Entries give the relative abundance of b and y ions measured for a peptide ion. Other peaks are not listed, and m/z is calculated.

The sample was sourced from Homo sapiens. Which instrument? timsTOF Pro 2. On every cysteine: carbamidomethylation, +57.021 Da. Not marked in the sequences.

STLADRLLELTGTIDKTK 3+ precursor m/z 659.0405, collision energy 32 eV
* (1105.610 3743) "y10"
* (999.547 4417) "b9"
* (894.017 5952) "y16^2"
* (863.483 5029) "y8"
* (837.475 8223) "y15^2"
* (800.433 7793) "b15^2"
* (762.436 5029) "y7"
* (757.420 2761) "b7"
* (744.443 7114) "y13^2"
* (644.336 1595) "b6"
* (607.343 9385) "b11^2"
* (604.366 4111) "y5"
* (500.277 7607) "b9^2"
* (491.282 2393) "y4"
* (435.756 10000) "b8^2"
* (432.245 8037) "y8^2"

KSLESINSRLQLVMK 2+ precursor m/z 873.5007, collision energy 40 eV
* (1417.783 5684) "y12"
* (1369.780 7954) "b12"
* (1288.741 2500) "y11"
* (887.549 8105) "y7"
* (772.420 10000) "b7"
* (731.448 5532) "y6"

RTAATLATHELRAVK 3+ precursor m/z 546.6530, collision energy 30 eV
* (1024.590 2062) "y9"
* (953.553 2166) "y8"
* (852.505 5913) "y7"
* (786.447 4089) "b8"
* (746.423 4021) "b14^2"
* (715.446 10000) "y6"
* (696.889 4434) "b13^2"
* (685.399 3438) "b7"
* (661.370 2886) "b12^2"
* (614.362 3884) "b6"
* (586.404 3987) "y5"
* (526.778 6460) "b10^2"
* (512.799 3367) "y9^2"
* (501.278 5156) "b5"
* (477.280 2474) "y8^2"
* (473.319 2510) "y4"
* (462.257 2920) "b9^2"
* (426.756 2200) "y7^2"
* (258.156 309) "b2"
* (246.181 2268) "y2"

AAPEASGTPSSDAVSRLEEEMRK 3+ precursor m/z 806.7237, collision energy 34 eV
* (1138.545 5601) "y21^2"
* (1090.018 6665) "y20^2"
* (1058.479 5889) "b21^2"
* (1025.497 10000) "y19^2"
* (989.979 7163) "y18^2"
* (946.463 4963) "y17^2"
* (917.952 6523) "y16^2"
* (867.428 7661) "y15^2"
* (685.315 1702) "b8"
* (527.246 4185) "b6"
* (440.214 9009) "b5"

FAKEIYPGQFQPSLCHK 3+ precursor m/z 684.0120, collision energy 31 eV
* (1298.631 4744) "y11"
* (1201.578 3372) "y10"
* (1181.599 3999) "b10"
* (1034.531 3713) "b9"
* (1016.498 3542) "y8"
* (906.472 2343) "b8"
* (869.430 3713) "y7"
* (787.893 6685) "y13^2"
* (752.398 3601) "b6"
* (741.371 10000) "y6"
* (731.351 8398) "y12^2"
* (655.332 5088) "b11^2"
* (649.819 6343) "y11^2"
* (644.318 4458) "y5"
* (589.334 2856) "b5"
* (557.286 9829) "y4"
* (508.753 4514) "y8^2"
* (284.172 5942) "y2"

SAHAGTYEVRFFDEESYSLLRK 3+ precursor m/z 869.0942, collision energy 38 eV
* (1224.103 8359) "y20^2"
* (1155.574 5449) "y19^2"
* (1152.034 6567) "b20^2"
* (1124.595 746) "y9"
* (1120.055 7314) "y18^2"
* (1091.544 6719) "y17^2"
* (959.489 671) "y15^2"
* (894.968 7461) "y14^2"
* (866.509 3582) "y7"
* (817.348 5674) "b8"
* (688.305 6567) "b7"
* (616.414 6416) "y5"
* (529.382 6416) "y4"
* (424.194 6118) "b5"
* (367.172 10000) "b4"

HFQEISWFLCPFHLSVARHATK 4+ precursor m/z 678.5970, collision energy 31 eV
* (1363.759 1471) "y12"
* (1266.707 2705) "y11"
* (1188.584 3472) "b9"
* (1075.500 3059) "b8"
* (1029.031 5527) "y17^2"
* (985.515 7295) "y16^2"
* (982.579 2529) "y9"
* (928.431 7061) "b7"
* (892.475 6470) "y15^2"
* (818.941 8765) "y14^2"
* (762.399 6294) "y13^2"
* (742.352 5410) "b6"
* (683.395 10000) "y6"
* (682.383 8413) "y12^2"
* (655.320 6885) "b5"
* (633.857 5293) "y11^2"
* (560.323 7764) "y10^2"
* (542.236 5649) "b4"
* (456.257 3118) "y4"
* (413.193 3235) "b3"
* (285.135 6821) "b2"
* (248.160 7412) "y2"

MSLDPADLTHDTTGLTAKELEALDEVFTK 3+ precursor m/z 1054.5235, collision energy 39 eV
* (1515.761 4966) "y28^2"
* (1415.703 4275) "y26^2"
* (1358.190 7310) "y25^2"
* (1270.115 7656) "b24^2"
* (1216.631 5518) "y22^2"
* (1164.615 4482) "y10"
* (1156.060 5171) "b22^2"
* (1109.566 5518) "y20^2"
* (1056.020 8550) "b20^2"
* (999.478 8345) "b19^2"
* (983.523 4414) "y18^2"
* (934.957 7930) "b18^2"
* (922.488 10000) "y8"
* (851.451 3035) "y7"
* (843.392 2759) "b8"
* (730.308 4414) "b7"
* (623.340 3518) "y5"
* (447.191 2345) "b4"

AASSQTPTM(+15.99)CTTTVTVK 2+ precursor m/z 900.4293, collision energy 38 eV
* (1453.630 6328) "b14"
* (1355.655 4863) "y12"
* (1254.607 4221) "y11"
* (909.471 3945) "y8"
* (546.252 10000) "b6"
* (445.204 9355) "b5"
* (347.229 7705) "y3"

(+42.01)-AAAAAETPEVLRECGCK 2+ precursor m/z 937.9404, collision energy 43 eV
* (1511.716 764) "b14"
* (1348.635 2739) "y11"
* (1247.587 6562) "y10"
* (1021.492 4905) "y8"
* (628.294 2102) "b7"
* (524.196 3884) "y4"
* (398.203 9619) "b5"
* (364.165 10000) "y3"
* (327.166 5352) "b4"
* (256.129 7451) "b3"

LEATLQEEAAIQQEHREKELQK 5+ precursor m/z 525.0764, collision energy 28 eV
* (1067.596 3928) "y8"
* (1047.532 4346) "y17^2"
* (983.503 1131) "y16^2"
* (854.460 6606) "y14^2"
* (818.942 5117) "y13^2"
* (785.404 1846) "b7"
* (783.423 4106) "y12^2"
* (774.436 3274) "y6"
* (726.881 5415) "y11^2"
* (662.852 7798) "y10^2"
* (656.361 6729) "b6"
* (645.393 4048) "y5"
* (598.823 5771) "y9^2"
* (534.301 1666) "y8^2"
* (528.303 8452) "b5"
* (465.772 10000) "y7^2"
* (415.219 5654) "b4"
* (314.171 5181) "b3"